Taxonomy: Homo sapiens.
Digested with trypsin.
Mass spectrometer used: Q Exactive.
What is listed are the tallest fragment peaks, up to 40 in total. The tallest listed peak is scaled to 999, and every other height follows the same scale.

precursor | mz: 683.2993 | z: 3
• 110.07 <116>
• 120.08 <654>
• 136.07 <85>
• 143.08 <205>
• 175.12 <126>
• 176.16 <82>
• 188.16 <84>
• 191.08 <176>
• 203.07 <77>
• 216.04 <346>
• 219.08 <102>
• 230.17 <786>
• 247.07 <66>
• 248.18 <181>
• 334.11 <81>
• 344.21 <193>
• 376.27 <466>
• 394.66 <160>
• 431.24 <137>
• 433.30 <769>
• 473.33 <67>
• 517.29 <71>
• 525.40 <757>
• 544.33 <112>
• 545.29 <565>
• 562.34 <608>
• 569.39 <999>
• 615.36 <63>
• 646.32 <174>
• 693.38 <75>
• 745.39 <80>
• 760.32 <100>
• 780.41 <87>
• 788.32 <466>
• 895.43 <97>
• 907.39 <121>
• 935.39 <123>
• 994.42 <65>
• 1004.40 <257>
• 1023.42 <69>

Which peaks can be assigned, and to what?
376.27 y1 +K[+229.1629], 433.30 y2 +G, 562.34 y3 +E, 693.38 y4 +M, 780.41 y5 +S, 895.43 y6 +D, 344.21 b1 +[+229.1629]-N, 431.24 b2 +S, 545.29 b3 +N, 788.32 b4 +Y[+79.9663], 935.39 b5 +F, 544.33 y3-H2O, 1004.40 b6-H2O, 517.29 a3, 760.32 a4, 907.39 a5, 191.08 SM-CO internal, 203.07 DS internal, 219.08 SM internal, 247.07 MD internal, 334.11 SMD internal, 120.08 imm(F), 136.07 imm(Y), 216.04 imm(Y(ph)), 230.17 intact tag

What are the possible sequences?
[+229.1629]-NSNY[+79.9663]FSMDSMEGK[+229.1629], confident

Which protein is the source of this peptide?
Tripartite motif-containing protein 29 (TRIM29, Q14134), residues 90 to 102.

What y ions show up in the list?
y1, y2, y3, y4, y5 and y6.

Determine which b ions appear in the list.
b1, b2, b3, b4 and b5.